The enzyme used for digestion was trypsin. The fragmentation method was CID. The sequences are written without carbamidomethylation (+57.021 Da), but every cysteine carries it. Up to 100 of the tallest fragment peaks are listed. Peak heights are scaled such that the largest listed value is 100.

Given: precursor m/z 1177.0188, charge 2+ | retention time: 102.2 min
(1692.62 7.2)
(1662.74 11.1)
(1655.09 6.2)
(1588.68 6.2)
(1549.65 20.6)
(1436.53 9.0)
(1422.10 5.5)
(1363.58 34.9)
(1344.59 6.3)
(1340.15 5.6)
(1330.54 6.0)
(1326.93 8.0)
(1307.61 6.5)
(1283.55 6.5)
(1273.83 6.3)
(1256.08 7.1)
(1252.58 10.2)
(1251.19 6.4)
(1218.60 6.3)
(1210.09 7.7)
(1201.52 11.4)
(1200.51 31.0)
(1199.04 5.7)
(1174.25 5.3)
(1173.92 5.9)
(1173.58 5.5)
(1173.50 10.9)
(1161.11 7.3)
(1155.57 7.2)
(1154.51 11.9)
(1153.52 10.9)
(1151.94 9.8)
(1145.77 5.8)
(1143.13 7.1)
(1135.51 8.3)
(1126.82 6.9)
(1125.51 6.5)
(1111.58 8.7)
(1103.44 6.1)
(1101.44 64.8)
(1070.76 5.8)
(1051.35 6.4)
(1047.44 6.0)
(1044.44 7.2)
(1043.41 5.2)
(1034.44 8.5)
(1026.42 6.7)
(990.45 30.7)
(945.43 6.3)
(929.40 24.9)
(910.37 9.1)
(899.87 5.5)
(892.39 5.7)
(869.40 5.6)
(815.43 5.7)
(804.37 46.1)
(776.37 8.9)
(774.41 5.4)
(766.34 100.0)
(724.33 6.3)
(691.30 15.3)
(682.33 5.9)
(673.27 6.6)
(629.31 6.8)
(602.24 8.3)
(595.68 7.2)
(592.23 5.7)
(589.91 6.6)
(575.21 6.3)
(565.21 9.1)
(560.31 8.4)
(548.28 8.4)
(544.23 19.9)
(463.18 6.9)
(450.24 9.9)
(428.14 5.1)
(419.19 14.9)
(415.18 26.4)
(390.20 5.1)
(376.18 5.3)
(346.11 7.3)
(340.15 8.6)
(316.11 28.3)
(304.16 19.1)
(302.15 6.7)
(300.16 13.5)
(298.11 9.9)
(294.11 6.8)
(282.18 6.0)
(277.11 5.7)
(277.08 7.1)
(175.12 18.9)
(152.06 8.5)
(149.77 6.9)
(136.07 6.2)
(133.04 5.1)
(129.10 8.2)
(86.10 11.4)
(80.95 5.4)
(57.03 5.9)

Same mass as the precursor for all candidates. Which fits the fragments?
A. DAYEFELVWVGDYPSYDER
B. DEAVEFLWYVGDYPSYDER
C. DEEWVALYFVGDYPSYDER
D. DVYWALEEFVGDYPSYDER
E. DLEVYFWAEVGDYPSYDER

The answer is B. Matched b and y ions: 10 for A, 19 for B, 11 for C, 10 for D and 10 for E.

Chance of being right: 99%
Interpreted peaks:
y1+ 175.12
y2+ 304.16
y3+ 419.19
y6+ 766.34
y7+ 929.40
y8+ 1044.44
y9+ 1101.44
y10+ 1200.51
y11+ 1363.58
y12+ 1549.65
y13+ 1662.74
b3+ 316.11
b4+ 415.18
b5+ 544.23
b6+ 691.30
b7+ 804.37
b8+ 990.45
b9+ 1153.52
b10+ 1252.58
y8-H2O+ 1026.42
b3-H2O+ 298.11
b9-H2O+ 1135.51
a9+ 1125.51
EFL internal 390.20
DYPS internal 463.18
imm L/I 86.10
b9+ isotope 1154.51